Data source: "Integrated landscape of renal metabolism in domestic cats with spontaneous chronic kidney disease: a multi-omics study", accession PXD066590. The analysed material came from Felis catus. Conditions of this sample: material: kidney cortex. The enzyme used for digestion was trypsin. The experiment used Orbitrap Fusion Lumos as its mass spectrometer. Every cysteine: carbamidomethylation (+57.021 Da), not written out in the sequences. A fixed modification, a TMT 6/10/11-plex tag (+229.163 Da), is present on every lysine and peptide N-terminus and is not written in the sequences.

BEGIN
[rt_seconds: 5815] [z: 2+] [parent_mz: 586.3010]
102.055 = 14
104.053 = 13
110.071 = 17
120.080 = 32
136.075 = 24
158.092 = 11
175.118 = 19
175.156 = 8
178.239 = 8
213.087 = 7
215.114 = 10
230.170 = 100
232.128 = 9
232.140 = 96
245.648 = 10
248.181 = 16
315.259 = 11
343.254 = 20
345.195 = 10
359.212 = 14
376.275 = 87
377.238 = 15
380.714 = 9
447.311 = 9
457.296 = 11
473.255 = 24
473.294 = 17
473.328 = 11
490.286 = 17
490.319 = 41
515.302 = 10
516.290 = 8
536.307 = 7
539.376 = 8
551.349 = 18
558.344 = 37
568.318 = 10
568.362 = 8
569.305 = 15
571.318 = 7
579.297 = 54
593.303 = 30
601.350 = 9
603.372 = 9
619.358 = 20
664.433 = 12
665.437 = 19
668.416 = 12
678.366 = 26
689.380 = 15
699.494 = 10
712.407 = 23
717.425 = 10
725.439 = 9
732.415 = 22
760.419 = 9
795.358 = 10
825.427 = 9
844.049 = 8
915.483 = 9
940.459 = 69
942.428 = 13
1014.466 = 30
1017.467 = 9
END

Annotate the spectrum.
[(175.118, "y1"), (232.140, "y2"), (593.303, "y5"), (795.358, "y7"), (377.238, "b1"), (579.297, "b3"), (678.366, "b4"), (825.427, "b5"), (940.459, "b6"), (158.092, "y1-NH3"), (215.114, "y2-NH3"), (120.080, "F immonium"), (230.170, "cleaved tag")]

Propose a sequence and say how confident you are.
- FSDVFDGR (almost certain)

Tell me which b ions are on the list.
b1, b3, b4, b5 and b6.

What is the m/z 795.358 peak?
The ion at m/z 795.358 is y7, corresponding to the last 7 residues (SDVFDGR), charge 1+.

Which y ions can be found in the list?
y1, y2, y5 and y7.

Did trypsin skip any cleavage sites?
None were missed.